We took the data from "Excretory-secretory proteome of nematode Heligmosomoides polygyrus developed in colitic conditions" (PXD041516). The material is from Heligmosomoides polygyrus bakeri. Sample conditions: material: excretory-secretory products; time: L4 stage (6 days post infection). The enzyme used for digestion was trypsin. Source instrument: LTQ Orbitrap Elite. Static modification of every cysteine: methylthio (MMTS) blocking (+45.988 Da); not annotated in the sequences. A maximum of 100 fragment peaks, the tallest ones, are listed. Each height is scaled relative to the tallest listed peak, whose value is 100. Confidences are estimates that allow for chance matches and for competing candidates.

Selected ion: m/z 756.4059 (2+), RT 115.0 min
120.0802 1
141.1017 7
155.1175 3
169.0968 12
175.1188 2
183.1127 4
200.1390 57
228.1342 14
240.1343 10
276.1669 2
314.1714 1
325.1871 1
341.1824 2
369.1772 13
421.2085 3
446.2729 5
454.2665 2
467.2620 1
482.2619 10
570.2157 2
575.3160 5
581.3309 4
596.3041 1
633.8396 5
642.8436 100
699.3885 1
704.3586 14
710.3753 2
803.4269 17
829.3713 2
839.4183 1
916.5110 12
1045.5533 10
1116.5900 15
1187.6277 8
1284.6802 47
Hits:
1. NIPAAELVEEGLTR (confidence 0.99)
Modified residues: none
Theoretical neutral mass: 1510.7991 Da
Precursor error: -1.2 ppm
Neutral mass: 1510.797 Da
Fragment annotation: 175.1188: y1; 276.1669: y2; 446.2729: y4; 575.3160: y5; 704.3586: y6; 803.4269: y7; 916.5110: y8; 1045.5533: y9; 1116.5900: y10; 1187.6277: y11; 1284.6802: y12; 642.8436: y12++; 699.3885: y13++; 228.1342: b2; 325.1871: b3; 467.2620: b5; 596.3041: b6; 633.8396: y12-H2O++; 200.1390: a2; 141.1017: int(PA-CO); 169.0968: int(PA); 240.1343: int(PAA); 314.1714: int(AEL); 369.1772: int(PAAE); 482.2619: int(PAAEL); 581.3309: int(PAAELV)